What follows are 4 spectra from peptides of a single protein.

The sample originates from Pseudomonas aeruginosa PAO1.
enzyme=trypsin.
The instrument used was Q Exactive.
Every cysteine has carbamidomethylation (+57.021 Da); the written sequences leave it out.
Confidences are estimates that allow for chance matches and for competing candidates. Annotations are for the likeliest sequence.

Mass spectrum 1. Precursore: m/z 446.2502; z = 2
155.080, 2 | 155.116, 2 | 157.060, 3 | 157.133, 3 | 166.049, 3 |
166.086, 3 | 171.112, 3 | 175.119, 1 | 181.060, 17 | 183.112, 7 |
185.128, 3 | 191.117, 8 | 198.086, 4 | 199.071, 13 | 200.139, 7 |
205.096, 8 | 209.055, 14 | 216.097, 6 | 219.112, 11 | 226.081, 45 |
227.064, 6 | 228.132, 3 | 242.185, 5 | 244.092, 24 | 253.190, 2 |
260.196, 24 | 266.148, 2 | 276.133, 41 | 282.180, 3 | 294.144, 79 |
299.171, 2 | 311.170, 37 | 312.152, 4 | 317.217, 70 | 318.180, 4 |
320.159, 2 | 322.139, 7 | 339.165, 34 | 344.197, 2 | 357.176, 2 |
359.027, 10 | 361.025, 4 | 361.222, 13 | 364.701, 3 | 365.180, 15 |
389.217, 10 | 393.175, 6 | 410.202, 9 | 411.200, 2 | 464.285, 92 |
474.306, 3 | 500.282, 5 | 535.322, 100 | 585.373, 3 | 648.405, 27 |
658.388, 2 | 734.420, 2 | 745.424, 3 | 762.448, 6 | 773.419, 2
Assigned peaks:
m/z 157.133: internal IA-CO
m/z 171.112: internal GL
m/z 185.128: internal IA
m/z 191.117: internal AF-CO
m/z 200.139: internal NI-CO
m/z 205.096: internal FG
m/z 216.097: a2
m/z 219.112: internal AF
m/z 226.081: b2-H2O
m/z 227.064: b2-NH3
m/z 228.132: internal NI
m/z 242.185: y2-H2O
m/z 244.092: b2
m/z 260.196: y2
m/z 276.133: internal AFG
m/z 299.171: internal NIA
m/z 317.217: y3
m/z 318.180: internal FGL
m/z 339.165: b3-H2O
m/z 357.176: b3
m/z 389.217: internal IAFG
m/z 410.202: b4-H2O
m/z 464.285: y4
m/z 535.322: y5
m/z 648.405: y6
m/z 745.424: y7-NH3
m/z 762.448: y7
Match: ENIAFGLK
Certainty: 99%
Not ruled out: none close

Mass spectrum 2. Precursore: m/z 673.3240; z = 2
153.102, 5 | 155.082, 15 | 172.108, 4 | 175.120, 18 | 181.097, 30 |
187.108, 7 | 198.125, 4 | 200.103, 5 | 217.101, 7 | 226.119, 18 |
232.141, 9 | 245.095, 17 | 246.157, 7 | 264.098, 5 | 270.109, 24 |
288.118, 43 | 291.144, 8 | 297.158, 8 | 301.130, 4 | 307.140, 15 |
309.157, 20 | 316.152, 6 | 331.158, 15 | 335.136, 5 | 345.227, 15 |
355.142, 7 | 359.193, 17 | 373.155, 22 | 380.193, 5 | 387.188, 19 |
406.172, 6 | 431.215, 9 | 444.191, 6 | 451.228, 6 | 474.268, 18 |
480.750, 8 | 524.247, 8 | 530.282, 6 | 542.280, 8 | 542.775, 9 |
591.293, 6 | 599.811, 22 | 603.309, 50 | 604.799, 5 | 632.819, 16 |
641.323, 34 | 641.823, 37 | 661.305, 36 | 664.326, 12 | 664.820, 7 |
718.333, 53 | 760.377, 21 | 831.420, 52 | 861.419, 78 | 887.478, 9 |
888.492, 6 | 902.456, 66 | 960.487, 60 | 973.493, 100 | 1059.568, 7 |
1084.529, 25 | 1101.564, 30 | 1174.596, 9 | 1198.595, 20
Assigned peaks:
m/z 172.108: internal QA-CO
m/z 175.120: y1
m/z 181.097: b2-CH4SO
m/z 198.125: internal PQ-CO
m/z 200.103: internal QA
m/z 217.101: a2
m/z 226.119: internal PQ
m/z 245.095: b2
m/z 246.157: y2
m/z 297.158: internal PQA
m/z 309.157: b3-CH4SO
m/z 345.227: y3
m/z 355.142: b3-H2O
m/z 373.155: b3
m/z 380.193: b4-CH4SO
m/z 444.191: b4
m/z 451.228: b5-CH4SO
m/z 474.268: y4
m/z 542.280: y10-H2O++
m/z 542.775: y10-NH3++
m/z 591.293: y11-NH3++
m/z 599.811: y11++
m/z 603.309: y5
m/z 641.323: p-CH4SO++
m/z 641.823: p-CH4SO++ isotope
m/z 664.326: p-H2O++
m/z 664.820: p-NH3++
m/z 718.333: y6
m/z 831.420: y7
m/z 902.456: y8
m/z 973.493: y9
m/z 1084.529: y10-NH3
m/z 1101.564: y10
m/z 1198.595: y11
Match: M[+15.9949]PQAAIDEEVAR
Certainty: 99%
Not ruled out: none close
Likely co-fragmented peptide: ATDVVTVHYEGR (2+, m/z 673.84): y2 232.141, b3 288.118, b4 387.188, y4 524.247, y5 661.305, y6 760.377, y7 861.419, y8 960.487

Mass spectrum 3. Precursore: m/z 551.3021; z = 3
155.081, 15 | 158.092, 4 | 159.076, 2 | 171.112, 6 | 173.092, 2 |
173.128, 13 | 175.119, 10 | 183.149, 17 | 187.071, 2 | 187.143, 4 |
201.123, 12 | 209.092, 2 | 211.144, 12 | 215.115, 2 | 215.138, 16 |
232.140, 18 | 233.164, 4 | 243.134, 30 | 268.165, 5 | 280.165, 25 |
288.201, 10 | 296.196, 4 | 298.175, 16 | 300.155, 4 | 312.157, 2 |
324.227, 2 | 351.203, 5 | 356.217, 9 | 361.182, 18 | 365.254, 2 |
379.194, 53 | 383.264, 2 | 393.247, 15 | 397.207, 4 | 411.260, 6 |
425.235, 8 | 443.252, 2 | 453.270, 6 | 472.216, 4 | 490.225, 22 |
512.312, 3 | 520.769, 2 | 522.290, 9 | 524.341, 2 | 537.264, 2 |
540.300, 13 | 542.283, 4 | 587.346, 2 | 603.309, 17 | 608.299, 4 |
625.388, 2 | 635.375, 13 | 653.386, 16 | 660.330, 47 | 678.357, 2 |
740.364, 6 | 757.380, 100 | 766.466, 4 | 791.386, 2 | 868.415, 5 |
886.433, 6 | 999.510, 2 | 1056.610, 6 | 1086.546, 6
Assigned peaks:
m/z 155.081: internal PG
m/z 158.092: y1-NH3
m/z 159.076: internal EG-CO
m/z 171.112: internal GL
m/z 173.128: internal LS-CO
m/z 175.119: y1
m/z 183.149: internal LP-CO
m/z 187.071: internal EG
m/z 201.123: internal LS
m/z 211.144: internal LP
m/z 215.115: y2-NH3
m/z 215.138: a2
m/z 232.140: y2
m/z 243.134: b2
m/z 268.165: internal PGL
m/z 280.165: internal PLS-H2O
m/z 298.175: internal PLS
m/z 300.155: internal GLE
m/z 324.227: internal LPL
m/z 356.217: b3
m/z 361.182: y3
m/z 379.194: y7++
m/z 397.207: internal LEPG
m/z 411.260: internal LPLS
m/z 443.252: internal LSLE
m/z 453.270: b4
m/z 472.216: y4-H2O
m/z 490.225: y4
m/z 540.300: internal PLSLE
m/z 603.309: y5
m/z 625.388: a6
m/z 635.375: b6-H2O
m/z 653.386: b6
m/z 660.330: y6
m/z 740.364: y7-NH3
m/z 757.380: y7
m/z 766.466: b7
m/z 868.415: y8-H2O
m/z 886.433: y8
m/z 999.510: y9
m/z 1086.546: y10
Match: IELPLSLEPGLEEGR
Certainty: 99%
Not ruled out: none close

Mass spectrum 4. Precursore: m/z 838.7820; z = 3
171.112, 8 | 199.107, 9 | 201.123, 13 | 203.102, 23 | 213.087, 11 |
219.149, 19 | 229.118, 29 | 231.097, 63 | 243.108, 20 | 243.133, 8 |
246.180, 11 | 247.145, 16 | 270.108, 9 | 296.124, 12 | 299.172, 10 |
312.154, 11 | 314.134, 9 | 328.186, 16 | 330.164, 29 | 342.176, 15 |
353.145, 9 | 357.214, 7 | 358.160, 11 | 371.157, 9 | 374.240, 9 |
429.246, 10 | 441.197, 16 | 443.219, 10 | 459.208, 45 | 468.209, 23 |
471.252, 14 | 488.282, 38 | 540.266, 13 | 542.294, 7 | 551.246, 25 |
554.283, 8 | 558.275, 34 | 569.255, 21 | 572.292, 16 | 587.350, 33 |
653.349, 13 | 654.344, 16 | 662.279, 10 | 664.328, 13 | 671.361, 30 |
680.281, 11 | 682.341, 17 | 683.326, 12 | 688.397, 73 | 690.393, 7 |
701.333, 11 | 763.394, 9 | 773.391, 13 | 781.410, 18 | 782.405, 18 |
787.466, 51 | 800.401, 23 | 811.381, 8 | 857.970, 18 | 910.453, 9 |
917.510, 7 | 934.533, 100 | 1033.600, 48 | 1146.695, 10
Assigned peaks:
m/z 171.112: internal PT-CO
m/z 199.107: internal PT
m/z 201.123: internal VT
m/z 203.102: a2
m/z 213.087: b2-H2O
m/z 219.149: internal VF-CO
m/z 229.118: internal EV
m/z 231.097: b2
m/z 243.108: internal NQ
m/z 243.133: internal LE
m/z 246.180: y2
m/z 247.145: internal VF
m/z 270.108: internal GPD
m/z 296.124: internal PDT-H2O
m/z 312.154: b3-H2O
m/z 314.134: internal PDT
m/z 328.186: internal VEV
m/z 330.164: b3
m/z 342.176: internal VNQ
m/z 357.214: y3-NH3
m/z 358.160: internal EVE
m/z 371.157: internal TGPD
m/z 374.240: y3
m/z 441.197: b4-H2O
m/z 459.208: b4
m/z 468.209: internal PTGPD
m/z 471.252: y4-NH3
m/z 488.282: y4
m/z 540.266: b5-H2O
m/z 558.275: b5
m/z 569.255: internal PTGPDT
m/z 587.350: y5
m/z 653.349: b6-H2O
m/z 671.361: b6
m/z 688.397: y6
m/z 787.466: y7
m/z 800.401: b7
m/z 857.970: y16++
m/z 917.510: y8-NH3
m/z 934.533: y8
m/z 1033.600: y9
m/z 1146.695: y10
Match: TEVEVLEPTGPDTLVFVTVNQVK
Certainty: 99%
Not ruled out: none close

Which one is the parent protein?
Probable ATP-binding component of ABC transporter (PA3187, Q9HZ51).

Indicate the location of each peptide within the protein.
ENIAFGLK (96-103), MPQAAIDEEVAR (107-118), IELPLSLEPGLEEGR (266-280), TEVEVLEPTGPDTLVFVTVNQVK (304-326).

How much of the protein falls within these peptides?
58 of 386 amino acid residues (15%).